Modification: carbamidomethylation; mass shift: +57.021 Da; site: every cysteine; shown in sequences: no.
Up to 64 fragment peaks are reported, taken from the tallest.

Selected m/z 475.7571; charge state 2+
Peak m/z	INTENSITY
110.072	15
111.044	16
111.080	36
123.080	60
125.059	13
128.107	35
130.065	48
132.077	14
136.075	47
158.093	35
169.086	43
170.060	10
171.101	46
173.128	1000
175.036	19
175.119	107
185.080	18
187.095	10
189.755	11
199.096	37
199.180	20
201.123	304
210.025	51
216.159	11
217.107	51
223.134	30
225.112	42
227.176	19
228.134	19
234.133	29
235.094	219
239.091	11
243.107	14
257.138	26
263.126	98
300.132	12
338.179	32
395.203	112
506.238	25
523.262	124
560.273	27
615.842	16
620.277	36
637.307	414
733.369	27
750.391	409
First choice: SLLNQGYR (99%)
Calculated mass: 949.4981 Da | Intensity explained: 73% | Order not shown by the fragments: S1-L2
Assigned peaks: imm Y 136.075 | y1-NH3 158.093 | a2 173.128 | y1 175.119 | internal-LL-CO 199.180 | b2 201.123 | internal-LL 227.176 | internal-LN 228.134 | internal-NQ 243.107 | internal-NQG 300.132 | y2 338.179 | y3 395.203 | y4-NH3 506.238 | y4 523.262 | y5-NH3 620.277 | y5 637.307 | y6-NH3 733.369 | y6 750.391

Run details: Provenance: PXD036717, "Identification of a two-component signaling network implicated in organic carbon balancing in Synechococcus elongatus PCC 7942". The sample originates from Synechococcus elongatus PCC 7942 = FACHB-805. The sample: strain: PCC 7942; material: cells; genotype: sucrose export strain (CscB-SPS); extract: streptavidin-enriched biotinylated proteins; comparison: ManS-APEX2 bait versus parent strain without fusion. The peptides result from digestion with trypsin. Acquisition instrument: Q Exactive. These are deconvoluted peaks, so an ion of higher charge, the precursor included, can appear at its 1+ m/z.